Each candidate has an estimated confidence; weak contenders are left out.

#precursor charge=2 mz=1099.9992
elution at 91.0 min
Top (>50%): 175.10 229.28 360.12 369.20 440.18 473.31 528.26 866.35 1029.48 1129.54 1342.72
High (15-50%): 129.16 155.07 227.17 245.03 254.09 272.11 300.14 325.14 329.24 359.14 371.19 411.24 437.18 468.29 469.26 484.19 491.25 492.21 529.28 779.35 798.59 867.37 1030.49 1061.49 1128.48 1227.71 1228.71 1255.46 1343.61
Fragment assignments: y1 (175.10) | y2 (272.11) | y3 (329.24) | y7 (779.35) | y8 (866.35) | y9 (1029.48) | y10 (1128.48) | y11 (1227.71) | y12 (1342.72) | y15²⁺ (798.59) | b2 (229.28) | b4 (473.31) | y8 isotope (867.37) | y9 isotope (1030.49) | y11 isotope (1228.71) | y12 isotope (1343.61)
Proposed sequence: IDEDMPGVDVVYSSEFSGPR
Posterior probability: 99%
Mods: none
Molecular formula: C95H143N23O35S
Precursor mass error: +0.0 ppm
Intensity explained: 43%
Bonds covered: 12 of 19
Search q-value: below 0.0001
Taxon: Mycolicibacterium smegmatis
Neutral mass: 2197.984 Da

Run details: The sample was obtained from Mycolicibacterium smegmatis. Sample conditions: material: whole cells; medium: Middlebrook 7H9; time: mid-exponential phase (OD600 0.8); genotype: nagA deletion mutant. Digestion was done with trypsin. The measurements were made on Orbitrap Fusion. Fragment tolerance: 0.5 m/z.